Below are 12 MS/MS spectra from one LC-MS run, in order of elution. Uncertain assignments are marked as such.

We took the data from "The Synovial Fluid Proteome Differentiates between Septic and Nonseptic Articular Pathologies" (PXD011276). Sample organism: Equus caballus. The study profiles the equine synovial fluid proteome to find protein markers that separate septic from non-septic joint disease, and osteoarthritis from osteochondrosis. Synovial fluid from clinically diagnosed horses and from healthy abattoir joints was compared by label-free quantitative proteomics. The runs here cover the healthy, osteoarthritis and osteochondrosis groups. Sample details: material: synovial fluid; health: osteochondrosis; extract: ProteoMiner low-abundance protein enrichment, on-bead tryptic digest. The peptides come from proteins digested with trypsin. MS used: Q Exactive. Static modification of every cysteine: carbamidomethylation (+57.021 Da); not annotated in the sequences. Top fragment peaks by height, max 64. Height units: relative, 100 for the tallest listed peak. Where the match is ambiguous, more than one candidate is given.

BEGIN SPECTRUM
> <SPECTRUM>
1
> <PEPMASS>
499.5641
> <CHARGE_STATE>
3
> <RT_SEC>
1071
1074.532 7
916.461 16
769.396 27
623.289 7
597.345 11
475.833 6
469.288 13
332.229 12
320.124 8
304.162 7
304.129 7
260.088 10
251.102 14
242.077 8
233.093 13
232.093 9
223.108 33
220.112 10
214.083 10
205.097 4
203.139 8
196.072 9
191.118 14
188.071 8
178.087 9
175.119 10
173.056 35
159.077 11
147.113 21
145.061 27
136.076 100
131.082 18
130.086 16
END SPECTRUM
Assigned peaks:
ion	m/z
y1-17	130.09
int SA-28	131.08
immonium Y	136.08
a2	145.06
y1	147.11
int SA	159.08
b2	173.06
int FG	205.10
int SY-28	223.11
a3	232.09
int SY-18	233.09
b3-18	242.08
int SY	251.10
b3	260.09
int FGD	320.12
y3	332.23
y4	469.29
y5	597.35
y7	769.40
y8	916.46
y10	1074.53
Likeliest peptide: DGSYSAFGDQHGKK 99%
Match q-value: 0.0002 | Organism: Equus caballus

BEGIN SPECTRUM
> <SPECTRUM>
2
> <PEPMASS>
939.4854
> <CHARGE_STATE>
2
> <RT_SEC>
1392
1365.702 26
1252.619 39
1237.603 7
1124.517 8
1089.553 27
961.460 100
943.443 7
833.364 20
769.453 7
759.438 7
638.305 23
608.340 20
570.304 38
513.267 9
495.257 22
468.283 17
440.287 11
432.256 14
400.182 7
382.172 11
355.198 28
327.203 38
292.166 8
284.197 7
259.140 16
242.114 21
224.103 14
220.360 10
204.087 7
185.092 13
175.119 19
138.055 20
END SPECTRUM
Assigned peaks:
ion	m/z
int PS	185.09
int PSG-18	224.10
int PSG	242.11
int GIL	284.20
int YK	292.17
int PSGI	355.20
b5-18	382.17
b5	400.18
y3	432.26
int PSGIL	468.28
b6-18	495.26
b6	513.27
b7-18	608.34
y8-18	943.44
y8	961.46
y9	1089.55
y10	1252.62
y11	1365.70
Likeliest peptide: GTPSGILYKPSSEEERK 90%
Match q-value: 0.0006 | Organism: Equus caballus

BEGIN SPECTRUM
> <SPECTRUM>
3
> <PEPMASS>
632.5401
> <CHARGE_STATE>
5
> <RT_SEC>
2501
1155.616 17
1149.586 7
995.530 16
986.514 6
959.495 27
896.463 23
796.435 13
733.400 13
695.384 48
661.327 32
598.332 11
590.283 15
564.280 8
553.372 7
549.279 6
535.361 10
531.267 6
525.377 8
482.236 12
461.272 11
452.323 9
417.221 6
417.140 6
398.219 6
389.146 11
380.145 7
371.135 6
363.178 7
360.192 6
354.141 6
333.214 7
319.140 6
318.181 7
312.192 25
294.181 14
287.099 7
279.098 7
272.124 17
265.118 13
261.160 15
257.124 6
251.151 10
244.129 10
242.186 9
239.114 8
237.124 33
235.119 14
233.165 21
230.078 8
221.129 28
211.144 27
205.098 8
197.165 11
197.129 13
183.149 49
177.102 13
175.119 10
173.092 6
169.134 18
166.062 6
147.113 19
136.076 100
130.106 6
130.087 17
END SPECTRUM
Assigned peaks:
ion	m/z
y1-17	130.09
immonium Y	136.08
y1	147.11
b2	242.19
int DNG	287.10
int PIT-18	294.18
int PIT	312.19
int GFL	318.18
int NGF	319.14
y3	333.21
int HTD	354.14
int PVY	360.19
int PHQ	363.18
int TYD	380.15
int FIH	398.22
b4	452.32
y4	461.27
int HTDK	482.24
a5	525.38
b5-18	535.36
int PHQSV	549.28
b5	553.37
int PITYD	590.28
y5	598.33
y6	695.38
y7	796.44
y8	959.50
b10	1149.59
y10	1155.62
Likeliest peptide: KIPITYDNGFLFIHTDKPVYTPHQSVK 90%
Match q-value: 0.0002 | Organism: Equus caballus

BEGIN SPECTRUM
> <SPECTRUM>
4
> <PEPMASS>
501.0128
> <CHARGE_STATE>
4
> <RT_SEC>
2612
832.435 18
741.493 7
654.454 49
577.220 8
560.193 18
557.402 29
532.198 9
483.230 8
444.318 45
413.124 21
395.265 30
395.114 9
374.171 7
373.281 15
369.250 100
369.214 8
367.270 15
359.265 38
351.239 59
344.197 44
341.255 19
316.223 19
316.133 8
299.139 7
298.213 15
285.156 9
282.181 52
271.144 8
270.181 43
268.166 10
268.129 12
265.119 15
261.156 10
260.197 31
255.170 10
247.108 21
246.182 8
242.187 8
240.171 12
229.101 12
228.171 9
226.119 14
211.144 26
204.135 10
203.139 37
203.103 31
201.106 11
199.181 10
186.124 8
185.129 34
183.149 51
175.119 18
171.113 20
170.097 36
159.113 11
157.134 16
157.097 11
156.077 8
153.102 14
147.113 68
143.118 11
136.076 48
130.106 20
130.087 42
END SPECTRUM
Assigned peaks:
ion	m/z
y1-17	130.09
y1	147.11
y2-18	242.19
y2	260.20
int PLA	282.18
int LAL	298.21
int PMS	316.13
int SPLA	369.21
y3	373.28
b3-18	395.11
int PLAL	395.27
b3	413.12
y4	444.32
a4	532.20
y5	557.40
b4	560.19
y6	654.45
y7	741.49
Likeliest peptide: CDHFKPMSTGVSPLALIK 99%
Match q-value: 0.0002 | Organism: Equus caballus

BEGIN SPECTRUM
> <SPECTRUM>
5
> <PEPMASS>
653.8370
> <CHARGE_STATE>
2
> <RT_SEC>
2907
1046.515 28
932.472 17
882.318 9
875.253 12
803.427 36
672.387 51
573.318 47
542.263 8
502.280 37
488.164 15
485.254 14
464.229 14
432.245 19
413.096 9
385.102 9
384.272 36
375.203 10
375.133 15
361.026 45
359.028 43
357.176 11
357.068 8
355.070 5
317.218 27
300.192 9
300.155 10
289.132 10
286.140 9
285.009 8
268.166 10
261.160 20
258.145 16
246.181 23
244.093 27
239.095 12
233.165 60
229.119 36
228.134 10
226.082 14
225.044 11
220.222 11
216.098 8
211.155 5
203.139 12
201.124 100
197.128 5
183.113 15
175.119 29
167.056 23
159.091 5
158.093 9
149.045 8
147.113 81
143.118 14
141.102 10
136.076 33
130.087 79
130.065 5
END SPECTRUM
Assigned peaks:
ion	m/z
y1-17	158.09
y1	175.12
a2	233.17
b2	261.16
int VAP	268.17
y2-17	289.13
int LNE	357.18
int NEM	375.13
b3	375.20
y4-17	485.25
y4	502.28
y5	573.32
y6	672.39
y7	803.43
y8	932.47
y9	1046.52
Likeliest peptide: FLNEMVAPVMR 99%
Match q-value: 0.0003 | Organism: Equus caballus

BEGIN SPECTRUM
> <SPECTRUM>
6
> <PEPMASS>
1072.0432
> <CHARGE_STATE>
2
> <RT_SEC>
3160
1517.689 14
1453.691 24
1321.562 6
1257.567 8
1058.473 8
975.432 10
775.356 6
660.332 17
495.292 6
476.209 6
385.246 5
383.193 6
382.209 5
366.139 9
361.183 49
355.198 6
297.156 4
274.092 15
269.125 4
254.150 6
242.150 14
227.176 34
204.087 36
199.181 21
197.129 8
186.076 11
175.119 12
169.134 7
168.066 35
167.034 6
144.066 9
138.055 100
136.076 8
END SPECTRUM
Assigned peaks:
ion	m/z
y1	175.12
a2	199.18
b2	227.18
int GTPV	355.20
y3	361.18
y4	476.21
y6	660.33
y7	775.36
y9	975.43
y10-64	1058.47
y12-64	1257.57
y12	1321.56
y14-64	1453.69
y14	1517.69
Likeliest peptide: ILLQGTPVAQM(+15.99)AEDAIDGER 90%
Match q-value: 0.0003 | Organism: Equus caballus

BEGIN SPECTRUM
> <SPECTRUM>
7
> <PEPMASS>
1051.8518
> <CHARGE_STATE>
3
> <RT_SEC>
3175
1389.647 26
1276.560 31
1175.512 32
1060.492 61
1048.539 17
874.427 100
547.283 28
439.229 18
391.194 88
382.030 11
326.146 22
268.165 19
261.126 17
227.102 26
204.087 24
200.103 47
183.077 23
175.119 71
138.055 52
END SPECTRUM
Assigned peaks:
ion	m/z
y1	175.12
b2-17	183.08
b2	200.10
int PE	227.10
int IM(+15.99)	261.13
b4-18	326.15
y3	391.19
b5-18	439.23
y5	547.28
y8	874.43
y10	1060.49
y11	1175.51
y12	1276.56
y13	1389.65
Likeliest peptide: AQGSLPEVSNHASILIM(+15.99)LTDGEPTEGVTDR 90%
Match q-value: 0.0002 | Organism: Equus caballus

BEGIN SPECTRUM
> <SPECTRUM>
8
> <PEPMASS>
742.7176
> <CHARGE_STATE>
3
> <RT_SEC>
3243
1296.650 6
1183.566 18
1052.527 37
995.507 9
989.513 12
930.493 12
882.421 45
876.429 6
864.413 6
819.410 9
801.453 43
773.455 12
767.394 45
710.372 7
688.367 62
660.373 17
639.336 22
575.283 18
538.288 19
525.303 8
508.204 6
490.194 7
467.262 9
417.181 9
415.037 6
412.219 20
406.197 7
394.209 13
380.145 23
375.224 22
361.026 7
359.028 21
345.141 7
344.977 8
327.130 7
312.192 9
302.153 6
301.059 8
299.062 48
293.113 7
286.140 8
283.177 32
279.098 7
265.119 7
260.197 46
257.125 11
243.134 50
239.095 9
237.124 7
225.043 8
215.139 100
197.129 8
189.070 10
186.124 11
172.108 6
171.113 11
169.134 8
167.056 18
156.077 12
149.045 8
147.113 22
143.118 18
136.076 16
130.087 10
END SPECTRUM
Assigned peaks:
ion	m/z
y1-17	130.09
immonium Y	136.08
int GL-28	143.12
y1	147.11
int GL	171.11
int GK	186.12
int MG	189.07
a2	215.14
int TY-28	237.12
b2	243.13
y2	260.20
int TY	265.12
int YD	279.10
int PGK	283.18
int GLD	286.14
int EY	293.11
int IMG	302.15
a3	312.19
int DGAT	345.14
y3	375.22
int TYD	380.15
int EYL	406.20
int EPGK	412.22
int MGLD	417.18
b5	525.30
y4	538.29
int PGKEY	575.28
y5	639.34
int PGKEYL	688.37
y6	710.37
y7	767.39
y8-18	864.41
y8	882.42
b8	930.49
y9	995.51
y10	1052.53
y11	1183.57
y12	1296.65
Likeliest peptide: LEPGKEYLIMGLDGATYDLK 99%
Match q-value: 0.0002 | Organism: Equus caballus

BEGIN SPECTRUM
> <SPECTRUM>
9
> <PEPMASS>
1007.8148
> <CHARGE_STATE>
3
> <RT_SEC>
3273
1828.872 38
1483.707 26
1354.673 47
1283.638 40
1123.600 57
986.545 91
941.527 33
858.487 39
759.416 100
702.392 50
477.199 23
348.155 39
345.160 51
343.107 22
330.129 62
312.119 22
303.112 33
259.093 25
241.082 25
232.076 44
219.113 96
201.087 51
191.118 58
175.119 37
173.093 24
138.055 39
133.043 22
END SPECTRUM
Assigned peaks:
ion	m/z
immonium C(cam)	133.04
int AE-28	173.09
y1	175.12
a2	191.12
int AE	201.09
b2	219.11
int AC	232.08
int EE-18	241.08
int EE	259.09
int ACA	303.11
int AEE-18	312.12
int AEE	330.13
int CAL	345.16
b3	348.16
b4	477.20
y6	702.39
y7	759.42
y8	858.49
y10	986.55
y11	1123.60
y12	1283.64
y13	1354.67
y14	1483.71
y17	1828.87
Likeliest peptide: FAEEACALLTSPTFEACHGAVGPGPYLR 90%
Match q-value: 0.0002 | Organism: Equus caballus

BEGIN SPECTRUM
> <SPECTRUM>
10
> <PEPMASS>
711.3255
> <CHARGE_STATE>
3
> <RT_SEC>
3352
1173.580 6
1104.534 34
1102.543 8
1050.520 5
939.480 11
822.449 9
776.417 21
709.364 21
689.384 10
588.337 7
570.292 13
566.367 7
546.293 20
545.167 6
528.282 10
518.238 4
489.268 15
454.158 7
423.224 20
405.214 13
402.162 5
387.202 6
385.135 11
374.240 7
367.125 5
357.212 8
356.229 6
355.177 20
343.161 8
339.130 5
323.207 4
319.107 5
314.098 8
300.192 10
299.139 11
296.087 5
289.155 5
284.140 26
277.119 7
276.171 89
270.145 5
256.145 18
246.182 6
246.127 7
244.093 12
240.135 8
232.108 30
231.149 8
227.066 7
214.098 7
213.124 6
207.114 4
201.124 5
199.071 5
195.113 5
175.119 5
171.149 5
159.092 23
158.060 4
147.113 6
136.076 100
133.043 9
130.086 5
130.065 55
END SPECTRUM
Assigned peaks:
ion	m/z
y1-17	130.09
immonium C(cam)	133.04
immonium Y	136.08
y1	147.11
immonium W	159.09
b2-18	227.07
y2	246.18
b3-18	314.10
int SAC	319.11
int VDQ	343.16
int PWA	355.18
y3-18	356.23
y3-17	357.21
y3	374.24
b4-18	385.14
y4	489.27
int PWAY	518.24
b5-18	545.17
y5	588.34
y6	689.38
y7	776.42
y8	939.48
y9	1102.54
y10	1173.58
Likeliest peptide: EDSACIPWAYYSTVDQVK 99%
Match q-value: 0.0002 | Organism: Equus caballus

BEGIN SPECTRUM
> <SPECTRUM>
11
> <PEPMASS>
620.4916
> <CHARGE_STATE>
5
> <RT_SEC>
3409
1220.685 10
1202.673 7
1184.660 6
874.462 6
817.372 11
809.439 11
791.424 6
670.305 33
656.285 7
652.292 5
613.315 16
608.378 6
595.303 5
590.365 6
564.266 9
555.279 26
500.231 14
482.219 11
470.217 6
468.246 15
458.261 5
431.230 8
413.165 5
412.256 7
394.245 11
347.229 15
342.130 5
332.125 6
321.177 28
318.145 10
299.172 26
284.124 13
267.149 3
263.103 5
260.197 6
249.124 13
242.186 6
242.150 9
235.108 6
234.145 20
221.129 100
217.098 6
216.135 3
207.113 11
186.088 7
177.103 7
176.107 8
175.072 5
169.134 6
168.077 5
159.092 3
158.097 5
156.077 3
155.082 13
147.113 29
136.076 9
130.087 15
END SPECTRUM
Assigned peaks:
ion	m/z
y1-17	130.09
y1	147.11
int PG	155.08
int SS	175.07
int SF-28	207.11
y2-18	216.14
int SF-18	217.10
a2	221.13
y2	234.15
int SF	235.11
b2	249.12
int FD	263.10
int PGE	284.12
y3	321.18
int PDE	342.13
int PDEA	413.17
int HRH	431.23
y4	468.25
y5	555.28
y6-18	652.29
y6	670.31
y7	817.37
Likeliest peptide: TFPGEGSLDGLFHRHPDEAAFFDSFSSK 90%
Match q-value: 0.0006

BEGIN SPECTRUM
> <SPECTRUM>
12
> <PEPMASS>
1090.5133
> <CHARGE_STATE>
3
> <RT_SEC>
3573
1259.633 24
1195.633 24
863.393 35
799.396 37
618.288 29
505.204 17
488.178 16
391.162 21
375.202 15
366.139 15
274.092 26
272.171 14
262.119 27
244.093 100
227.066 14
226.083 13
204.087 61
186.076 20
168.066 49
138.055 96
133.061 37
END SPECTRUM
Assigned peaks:
ion	m/z
b2-18	226.08
b2-17	227.07
b2	244.09
int FNL	375.20
b3	391.16
b4-17	488.18
b4	505.20
b5	618.29
y8-64	799.40
y8	863.39
y12-64	1195.63
y12	1259.63
Likeliest peptide: DQFNLVCFNEEATQWKPSLVPASAENM(+15.99)K 60%